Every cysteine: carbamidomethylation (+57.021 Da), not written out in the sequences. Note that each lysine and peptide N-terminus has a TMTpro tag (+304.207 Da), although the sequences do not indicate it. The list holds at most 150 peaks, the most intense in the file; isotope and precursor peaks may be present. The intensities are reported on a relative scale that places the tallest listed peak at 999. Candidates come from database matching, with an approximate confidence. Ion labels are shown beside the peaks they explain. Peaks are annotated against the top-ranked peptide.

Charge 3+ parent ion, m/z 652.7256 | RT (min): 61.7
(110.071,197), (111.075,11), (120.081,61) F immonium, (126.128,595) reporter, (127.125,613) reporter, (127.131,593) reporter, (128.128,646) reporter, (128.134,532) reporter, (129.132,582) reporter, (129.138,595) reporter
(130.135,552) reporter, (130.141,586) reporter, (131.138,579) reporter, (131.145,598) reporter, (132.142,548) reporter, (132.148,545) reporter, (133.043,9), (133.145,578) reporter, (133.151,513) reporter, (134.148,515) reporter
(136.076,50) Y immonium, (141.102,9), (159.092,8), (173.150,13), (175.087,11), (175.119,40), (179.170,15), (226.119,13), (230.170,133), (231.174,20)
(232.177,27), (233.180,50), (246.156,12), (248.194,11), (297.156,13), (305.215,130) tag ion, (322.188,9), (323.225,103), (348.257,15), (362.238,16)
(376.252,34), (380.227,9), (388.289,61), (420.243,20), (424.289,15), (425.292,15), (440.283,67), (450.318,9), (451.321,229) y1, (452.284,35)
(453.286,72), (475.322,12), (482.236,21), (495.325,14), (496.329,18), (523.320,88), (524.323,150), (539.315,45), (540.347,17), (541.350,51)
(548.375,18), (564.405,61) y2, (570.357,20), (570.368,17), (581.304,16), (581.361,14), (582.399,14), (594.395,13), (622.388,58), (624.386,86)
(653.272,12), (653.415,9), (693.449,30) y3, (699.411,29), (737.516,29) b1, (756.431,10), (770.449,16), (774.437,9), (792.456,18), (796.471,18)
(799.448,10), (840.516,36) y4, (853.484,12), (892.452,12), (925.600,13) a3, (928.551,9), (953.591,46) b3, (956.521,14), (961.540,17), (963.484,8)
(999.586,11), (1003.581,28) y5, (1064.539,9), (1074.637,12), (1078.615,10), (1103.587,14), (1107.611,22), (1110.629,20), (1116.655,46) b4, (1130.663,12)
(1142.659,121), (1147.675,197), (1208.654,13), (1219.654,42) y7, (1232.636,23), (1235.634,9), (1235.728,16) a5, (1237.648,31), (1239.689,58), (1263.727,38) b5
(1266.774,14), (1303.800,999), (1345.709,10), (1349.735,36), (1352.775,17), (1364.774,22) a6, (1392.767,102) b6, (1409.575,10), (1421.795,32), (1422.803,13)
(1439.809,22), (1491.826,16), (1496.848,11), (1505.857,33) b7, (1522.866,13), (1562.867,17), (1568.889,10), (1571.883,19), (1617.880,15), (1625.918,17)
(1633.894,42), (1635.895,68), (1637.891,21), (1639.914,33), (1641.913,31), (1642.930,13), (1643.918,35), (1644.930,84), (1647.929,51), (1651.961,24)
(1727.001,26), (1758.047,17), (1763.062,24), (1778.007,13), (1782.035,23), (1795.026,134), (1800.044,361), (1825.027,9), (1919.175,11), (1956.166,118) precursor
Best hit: KSEYFELK
Conf.: high, 99%
Molecular formula: C73[13C]21H149N13[15N]6O24; Precursor error: +0.0 ppm; Matched intensity: 68%; Backbone bonds with an ion: 6 of 7; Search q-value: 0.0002; Protein match: SLIT and NTRK-like family, member 4 (Slitrk4, A0A8I6AET5); Organism: Rattus norvegicus; Measured neutral mass: 1955.155 Da; Stretches of unproven order: S2-E3

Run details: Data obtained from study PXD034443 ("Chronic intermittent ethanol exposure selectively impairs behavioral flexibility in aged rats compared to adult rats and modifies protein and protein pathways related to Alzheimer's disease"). Species sampled: Rattus norvegicus. Conditions of this sample: material: hippocampus; time: young adult (8 weeks old at start); tmt mix: ethanol gavage and water gavage rats; fraction: 10. Peptides were produced with trypsin as the protease. Note that the instrument was Q Exactive HF.